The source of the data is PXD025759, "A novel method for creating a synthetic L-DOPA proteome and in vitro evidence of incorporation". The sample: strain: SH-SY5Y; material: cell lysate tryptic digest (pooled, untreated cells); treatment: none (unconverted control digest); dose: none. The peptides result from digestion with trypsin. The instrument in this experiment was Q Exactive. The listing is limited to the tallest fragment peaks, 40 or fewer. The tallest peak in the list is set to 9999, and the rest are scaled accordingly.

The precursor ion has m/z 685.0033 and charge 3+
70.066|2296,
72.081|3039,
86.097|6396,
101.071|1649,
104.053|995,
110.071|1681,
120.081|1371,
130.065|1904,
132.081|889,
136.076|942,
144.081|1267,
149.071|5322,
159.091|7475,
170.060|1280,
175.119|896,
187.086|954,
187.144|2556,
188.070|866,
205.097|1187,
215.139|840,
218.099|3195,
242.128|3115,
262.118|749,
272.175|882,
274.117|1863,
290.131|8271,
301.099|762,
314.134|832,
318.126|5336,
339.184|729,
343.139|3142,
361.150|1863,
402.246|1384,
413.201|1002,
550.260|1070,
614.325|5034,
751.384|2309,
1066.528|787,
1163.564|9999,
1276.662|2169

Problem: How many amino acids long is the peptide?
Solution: Number of residues: 17.

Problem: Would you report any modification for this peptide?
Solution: No.

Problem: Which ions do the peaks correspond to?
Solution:
70.066 → Imm-P
72.081 → Imm-V
86.097 → Imm-L/I
104.053 → Imm-M
110.071 → Imm-H
159.091 → Imm-W
175.119 → y1
274.117 → internal SW
290.131 → a2
314.134 → internal PSE
318.126 → b2
343.139 → internal SSW-H2O
361.150 → internal SSW
402.246 → y3
413.201 → internal PSEV
550.260 → internal PSEVH
614.325 → y5
751.384 → y6
1066.528 → y9
1276.662 → y11

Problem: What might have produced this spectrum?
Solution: WMVSSWLPSEVHPDINR (99%)

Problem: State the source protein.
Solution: Retrotransposon-like protein 1 (RTL1, A6NKG5), residues 390 to 406.